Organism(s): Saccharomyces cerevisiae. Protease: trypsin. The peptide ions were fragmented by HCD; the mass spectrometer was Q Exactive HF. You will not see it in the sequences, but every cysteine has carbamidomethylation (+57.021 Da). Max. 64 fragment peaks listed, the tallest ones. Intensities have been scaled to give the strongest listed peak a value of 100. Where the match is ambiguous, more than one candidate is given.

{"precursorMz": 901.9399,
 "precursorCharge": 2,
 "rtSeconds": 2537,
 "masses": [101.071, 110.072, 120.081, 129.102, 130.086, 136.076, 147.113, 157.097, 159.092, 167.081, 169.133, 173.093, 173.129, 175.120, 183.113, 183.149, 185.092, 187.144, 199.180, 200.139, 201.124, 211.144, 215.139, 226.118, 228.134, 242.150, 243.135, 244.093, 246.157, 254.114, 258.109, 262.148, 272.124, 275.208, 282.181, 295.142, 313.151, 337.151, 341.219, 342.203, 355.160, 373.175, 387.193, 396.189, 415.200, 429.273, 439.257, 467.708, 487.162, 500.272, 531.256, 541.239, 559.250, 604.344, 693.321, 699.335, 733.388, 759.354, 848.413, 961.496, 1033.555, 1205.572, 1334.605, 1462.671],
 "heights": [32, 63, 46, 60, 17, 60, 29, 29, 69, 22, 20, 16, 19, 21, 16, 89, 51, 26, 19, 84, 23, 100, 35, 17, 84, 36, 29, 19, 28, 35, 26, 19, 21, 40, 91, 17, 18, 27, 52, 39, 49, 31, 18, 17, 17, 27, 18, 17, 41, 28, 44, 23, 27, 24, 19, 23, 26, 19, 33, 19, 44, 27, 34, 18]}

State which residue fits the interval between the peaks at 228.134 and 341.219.
Spacing 113.085 -> leucine or isoleucine (L/I), residue mass 113.084.

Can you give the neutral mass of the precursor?
From (m/z − 1.00728) × 2 we get 1801.865 Da.

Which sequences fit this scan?
NLLQEDELDEGTALSR (prob. 99%)

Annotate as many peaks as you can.
* 101.071 = Q immonium
* 175.120 = y1
* 200.139 = a2
* 228.134 = b2
* 262.148 = y2
* 341.219 = b3
* 604.344 = y6
* 733.388 = y7
* 848.413 = y8
* 961.496 = y9
* 1205.572 = y11
* 1334.605 = y12
* 1462.671 = y13

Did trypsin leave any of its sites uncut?
Count: 0.

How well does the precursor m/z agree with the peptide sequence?
Error -2.3 ppm vs. calculated m/z 901.9420.

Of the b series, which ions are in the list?
b2 and b3.

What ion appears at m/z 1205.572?
For m/z 1205.572, the assignment is y11: the last 11 residues (DELDEGTALSR), charge 1+.